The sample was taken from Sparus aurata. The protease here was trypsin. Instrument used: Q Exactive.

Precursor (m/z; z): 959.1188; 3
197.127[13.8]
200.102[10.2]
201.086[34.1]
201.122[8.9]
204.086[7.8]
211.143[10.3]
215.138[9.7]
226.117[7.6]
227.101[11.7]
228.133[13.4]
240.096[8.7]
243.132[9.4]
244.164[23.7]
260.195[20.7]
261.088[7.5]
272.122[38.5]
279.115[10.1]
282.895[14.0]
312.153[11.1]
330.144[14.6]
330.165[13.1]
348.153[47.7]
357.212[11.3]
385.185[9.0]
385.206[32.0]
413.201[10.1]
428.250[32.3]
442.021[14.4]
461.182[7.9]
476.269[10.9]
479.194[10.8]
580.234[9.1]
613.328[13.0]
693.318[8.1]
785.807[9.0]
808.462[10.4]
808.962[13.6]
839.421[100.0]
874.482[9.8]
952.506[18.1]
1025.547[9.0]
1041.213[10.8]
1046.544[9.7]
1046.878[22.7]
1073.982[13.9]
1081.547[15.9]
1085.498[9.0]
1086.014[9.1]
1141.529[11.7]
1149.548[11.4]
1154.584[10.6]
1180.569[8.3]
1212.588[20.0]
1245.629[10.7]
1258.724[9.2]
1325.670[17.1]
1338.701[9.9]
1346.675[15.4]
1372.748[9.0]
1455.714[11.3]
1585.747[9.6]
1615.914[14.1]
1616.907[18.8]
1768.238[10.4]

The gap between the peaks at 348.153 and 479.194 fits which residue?
Here the gap is 131.041, a match for methionine (M) with its residue mass of 131.040.

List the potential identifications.
1. EAFMVQAQEQQMELMEIPEHTDLK - 0.99

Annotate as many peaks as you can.
201.086: b2
260.195: y2
312.153: int. TDL-18
330.144: b3-18
330.165: int. TDL
348.153: b3
357.212: y3-18
461.182: b4-18
476.269: y4
479.194: b4
580.234: int. PEHTD
613.328: y5
693.318: int. PEHTDL
839.421: y7
952.506: y8
1081.547: y9
1085.498: y18^2
1212.588: y10
1325.670: y11
1585.747: y13

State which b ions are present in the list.
b2, b3 and b4.

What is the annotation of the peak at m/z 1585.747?
The annotation at m/z 1585.747 is y13, which stands for the last 13 residues (MELMEIPEHTDLK), charge 1+.

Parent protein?
CWF19-like protein 1 (CWF19L1, A0A671YAG3), residues 454 to 477.